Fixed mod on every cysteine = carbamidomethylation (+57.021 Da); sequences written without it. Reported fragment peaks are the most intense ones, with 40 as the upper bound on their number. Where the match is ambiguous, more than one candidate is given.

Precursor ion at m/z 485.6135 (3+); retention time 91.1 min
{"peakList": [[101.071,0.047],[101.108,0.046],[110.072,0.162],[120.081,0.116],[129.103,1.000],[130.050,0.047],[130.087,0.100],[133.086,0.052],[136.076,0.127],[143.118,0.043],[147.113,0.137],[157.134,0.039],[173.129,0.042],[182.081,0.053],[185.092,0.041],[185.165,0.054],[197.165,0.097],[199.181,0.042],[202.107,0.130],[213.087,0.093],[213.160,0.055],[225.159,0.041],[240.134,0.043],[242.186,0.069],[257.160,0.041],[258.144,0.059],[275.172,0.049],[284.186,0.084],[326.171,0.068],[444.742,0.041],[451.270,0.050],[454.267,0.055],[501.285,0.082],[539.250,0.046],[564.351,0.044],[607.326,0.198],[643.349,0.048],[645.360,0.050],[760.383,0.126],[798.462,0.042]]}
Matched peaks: 147.113 [y1] | 275.172 [y2] | 645.360 [y6] | 760.383 [y7] | 444.742 [y8(2+)] | 501.285 [y9(2+)] | 607.326 [y11(2+)] | 242.186 [b2] | 454.267 [b4] | 129.103 [y1-H2O] | 130.087 [y1-NH3] | 257.160 [y2-H2O] | 258.144 [y2-NH3] | 225.159 [b2-NH3] | 101.108 [a1] | 326.171 [int. LPD] | 101.071 [Q immonium]
Rank 1: KLPDLKDAEAVQK
Match confidence: firm
Next best: -
Calculated mass: 1453.8140 Da; Precursor error: +3.2 ppm; Matched intensity: 59%; Cleavages seen: 7 of 12; Order taken from the database: K1-L2, P3-D4, A8-V11

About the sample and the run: The origin of the sample is Homo sapiens. Experimental condition: material: glioblastoma cell line cells. For these spectra the fragmentation method was HCD.